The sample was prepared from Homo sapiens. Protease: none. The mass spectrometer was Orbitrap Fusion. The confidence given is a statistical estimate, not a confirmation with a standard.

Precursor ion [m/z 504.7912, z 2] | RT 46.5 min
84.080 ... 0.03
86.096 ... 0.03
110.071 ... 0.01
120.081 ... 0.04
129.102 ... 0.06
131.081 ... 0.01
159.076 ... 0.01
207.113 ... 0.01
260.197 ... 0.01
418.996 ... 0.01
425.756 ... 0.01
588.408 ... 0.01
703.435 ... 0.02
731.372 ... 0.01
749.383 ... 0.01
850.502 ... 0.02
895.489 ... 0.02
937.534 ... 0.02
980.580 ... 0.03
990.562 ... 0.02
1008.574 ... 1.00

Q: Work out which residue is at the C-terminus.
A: That is leucine or isoleucine (L/I).

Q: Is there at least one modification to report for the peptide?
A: No modification to report.

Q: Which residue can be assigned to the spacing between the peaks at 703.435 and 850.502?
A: The gap equals 147.067 and corresponds to phenylalanine (F), which has a residue mass of 147.068.

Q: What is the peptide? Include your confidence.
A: ASFDKSIKL (near certain, 99%)

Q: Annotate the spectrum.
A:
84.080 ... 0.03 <imm K-NH3>
86.096 ... 0.03 <imm L/I>
110.071 ... 0.01 <unassigned>
120.081 ... 0.04 <imm F>
129.102 ... 0.06 <unassigned>
131.081 ... 0.01 <a2>
159.076 ... 0.01 <b2>
207.113 ... 0.01 <unassigned>
260.197 ... 0.01 <y2>
418.996 ... 0.01 <unassigned>
425.756 ... 0.01 <y7 2+>
588.408 ... 0.01 <y5>
703.435 ... 0.02 <y6>
731.372 ... 0.01 <b7-H2O>
749.383 ... 0.01 <b7>
850.502 ... 0.02 <y7>
895.489 ... 0.02 <unassigned>
937.534 ... 0.02 <y8>
980.580 ... 0.03 <unassigned>
990.562 ... 0.02 <unassigned>
1008.574 ... 1.00 <precursor>

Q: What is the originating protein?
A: Notchless protein homolog 1 (NLE1, Q9NVX2), residues 390 to 398.